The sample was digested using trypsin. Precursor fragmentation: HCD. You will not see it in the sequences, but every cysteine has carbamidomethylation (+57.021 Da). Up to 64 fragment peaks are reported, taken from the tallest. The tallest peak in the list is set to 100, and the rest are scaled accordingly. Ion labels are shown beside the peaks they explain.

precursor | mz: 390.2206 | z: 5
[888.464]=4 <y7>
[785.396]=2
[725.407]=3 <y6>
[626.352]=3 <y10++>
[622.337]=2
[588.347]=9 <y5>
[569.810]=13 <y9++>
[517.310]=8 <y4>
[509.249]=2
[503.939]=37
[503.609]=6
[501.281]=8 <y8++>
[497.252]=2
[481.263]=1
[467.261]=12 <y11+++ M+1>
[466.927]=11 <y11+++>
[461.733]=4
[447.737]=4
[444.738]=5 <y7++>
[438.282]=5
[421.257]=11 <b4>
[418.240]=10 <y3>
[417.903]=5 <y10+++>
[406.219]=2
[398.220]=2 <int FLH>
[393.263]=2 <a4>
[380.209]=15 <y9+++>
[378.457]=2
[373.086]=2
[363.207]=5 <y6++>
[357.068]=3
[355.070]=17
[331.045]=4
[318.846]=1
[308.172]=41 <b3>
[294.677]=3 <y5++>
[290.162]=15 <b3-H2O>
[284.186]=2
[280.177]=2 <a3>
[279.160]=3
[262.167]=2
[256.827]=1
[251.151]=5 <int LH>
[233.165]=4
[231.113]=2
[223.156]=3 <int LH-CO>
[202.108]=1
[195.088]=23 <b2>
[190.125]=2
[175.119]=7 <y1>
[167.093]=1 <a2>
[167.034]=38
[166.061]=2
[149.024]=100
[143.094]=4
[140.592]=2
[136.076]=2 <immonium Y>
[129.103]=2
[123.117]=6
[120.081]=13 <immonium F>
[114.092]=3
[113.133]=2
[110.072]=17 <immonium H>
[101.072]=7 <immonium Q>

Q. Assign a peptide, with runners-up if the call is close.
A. HGILQFLHIYHAVKDR (prob. 99%)

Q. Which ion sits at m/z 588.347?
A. mz=588.347; ion=y5; description=the last 5 residues (AVKDR), charge 1+

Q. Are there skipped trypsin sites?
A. 1, after K14.

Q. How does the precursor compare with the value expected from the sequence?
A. Calculated m/z: 390.2201; error: +1.4 ppm.